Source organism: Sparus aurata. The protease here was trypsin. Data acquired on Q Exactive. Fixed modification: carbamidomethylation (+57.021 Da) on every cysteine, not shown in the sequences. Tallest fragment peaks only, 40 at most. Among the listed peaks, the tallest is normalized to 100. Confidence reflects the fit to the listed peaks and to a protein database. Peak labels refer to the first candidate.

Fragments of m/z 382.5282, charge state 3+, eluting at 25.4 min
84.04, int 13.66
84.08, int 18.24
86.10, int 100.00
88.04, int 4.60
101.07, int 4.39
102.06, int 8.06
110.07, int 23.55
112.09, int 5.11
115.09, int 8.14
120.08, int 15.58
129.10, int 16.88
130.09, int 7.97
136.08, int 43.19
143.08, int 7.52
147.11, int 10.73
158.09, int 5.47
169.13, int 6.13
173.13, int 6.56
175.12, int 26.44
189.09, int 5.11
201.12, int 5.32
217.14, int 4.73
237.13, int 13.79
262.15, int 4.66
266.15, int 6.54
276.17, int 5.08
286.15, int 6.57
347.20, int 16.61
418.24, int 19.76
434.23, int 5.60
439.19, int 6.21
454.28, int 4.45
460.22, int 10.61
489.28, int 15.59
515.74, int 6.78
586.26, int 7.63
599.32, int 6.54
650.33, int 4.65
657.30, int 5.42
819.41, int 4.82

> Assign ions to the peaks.
88.04 imm D
110.07 imm H
112.09 imm R-NH3
120.08 imm F
158.09 y1-NH3
175.12 y1
237.13 b2
276.17 y2
347.20 y3
418.24 y4
439.19 b4
489.28 y5
586.26 b5
657.30 b6

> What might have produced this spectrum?
1. VHSDFAAAATR - confident, 99%

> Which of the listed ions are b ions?
b2, b4, b5 and b6.